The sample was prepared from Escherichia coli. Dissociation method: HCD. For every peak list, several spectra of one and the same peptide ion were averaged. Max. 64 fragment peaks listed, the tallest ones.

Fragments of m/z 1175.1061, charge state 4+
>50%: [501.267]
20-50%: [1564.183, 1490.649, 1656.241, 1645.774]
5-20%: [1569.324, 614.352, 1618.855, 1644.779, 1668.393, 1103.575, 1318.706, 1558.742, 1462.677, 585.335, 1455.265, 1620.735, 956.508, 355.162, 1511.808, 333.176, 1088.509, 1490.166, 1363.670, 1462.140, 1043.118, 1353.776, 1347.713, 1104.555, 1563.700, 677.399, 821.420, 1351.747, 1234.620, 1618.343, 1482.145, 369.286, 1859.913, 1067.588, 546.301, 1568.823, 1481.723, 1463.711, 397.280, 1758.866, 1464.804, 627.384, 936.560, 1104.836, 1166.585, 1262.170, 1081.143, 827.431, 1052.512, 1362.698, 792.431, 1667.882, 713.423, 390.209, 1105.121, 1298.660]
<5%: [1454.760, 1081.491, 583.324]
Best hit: EVPERLLVMGGGIIGLEMGTVYHALGSQIDVVEMFDQVIPAADK, 90%
Modified residues: none; Formula: C209H338N52O64S3; Share of listed intensity explained: 45%; Bond coverage: 18 of 43; Protein match: Dihydrolipoyl dehydrogenase (lpdA, P0A9P0); Stretches of unproven order: E1-V8, G12-I13, G15-A24, G26-Q28, I29-D30, D36-Q37, P40-A41, A42-K44
Peak identities: 333.176 = y3 | 501.267 = y5 | 614.352 = y6 | 713.423 = y7 | 956.508 = y9 | 1103.575 = y10 | 1234.620 = y11 | 1363.670 = y12 | 1758.866 = y33++ | 936.560 = b8 | 1067.588 = b9 | 1351.747 = b13 | 1464.804 = b14 | 1262.170 = b24++ | 1318.706 = b25++ | 1454.760 = b28++ | 1568.823 = b30++ | 1618.343 = b31++ | 1667.882 = b32++ | 355.162 = internal PAAD | 397.280 = internal IIGL | 1455.265 = b28++ isotope | 1569.324 = b30++ isotope | 1618.855 = b31++ isotope | 1668.393 = b32++ isotope